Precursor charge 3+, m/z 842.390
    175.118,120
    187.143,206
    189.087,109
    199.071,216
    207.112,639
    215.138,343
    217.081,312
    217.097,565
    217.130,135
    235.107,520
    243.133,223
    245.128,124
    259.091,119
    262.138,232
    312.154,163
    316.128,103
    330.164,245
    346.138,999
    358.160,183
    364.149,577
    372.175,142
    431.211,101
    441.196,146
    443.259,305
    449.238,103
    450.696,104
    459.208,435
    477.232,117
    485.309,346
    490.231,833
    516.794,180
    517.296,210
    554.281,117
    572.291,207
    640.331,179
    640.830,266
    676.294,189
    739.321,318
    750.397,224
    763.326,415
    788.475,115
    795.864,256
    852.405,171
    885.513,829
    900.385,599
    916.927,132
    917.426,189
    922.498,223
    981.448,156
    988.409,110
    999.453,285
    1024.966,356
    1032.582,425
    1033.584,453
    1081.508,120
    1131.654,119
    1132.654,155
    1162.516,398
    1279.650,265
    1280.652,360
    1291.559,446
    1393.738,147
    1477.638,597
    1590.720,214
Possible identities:
1. FSELSEELLWEYVHSGEPMDK, confident, 99%
Modified residues: none
Chemical formula: C114H165N25O38S
Explained intensity: 66%
Backbone bonds with an ion: 16 of 20
Source protein: Probable bifunctional dTTP/UTP pyrophosphatase/methyltransferase protein (ASMTL, O95671)
Protein positions: 152-172
Species: Homo sapiens
Measured neutral mass: 2524.148 Da
Matched peaks: 262.138 y2, 490.231 y4, 676.294 y6, 763.326 y7, 900.385 y8, 450.696 y8++, 999.453 y9, 1162.516 y10, 1291.559 y11, 1477.638 y12, 739.321 y12++, 1590.720 y13, 795.864 y13++, 852.405 y14++, 916.927 y15++, 981.448 y16++, 1024.966 y17++, 1081.508 y18++, 235.107 b2, 364.149 b3, 477.232 b4, 217.097 b2-H2O, 346.138 b3-H2O, 917.426 b8-H2O, 207.112 a2, 449.238 a4, 189.087 internal SE-CO, 199.071 internal SE-H2O, 215.138 internal EL-CO, 217.081 internal SE, 243.133 internal EL, 259.091 internal EE, 312.154 internal SEL-H2O, 316.128 internal WE, 330.164 internal SEL, 372.175 internal EEL, 459.208 internal ELSE

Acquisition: Organisms in this study: Homo sapiens and Mus musculus. Peptides were produced with trypsin as the protease. Spectra were acquired on Q Exactive.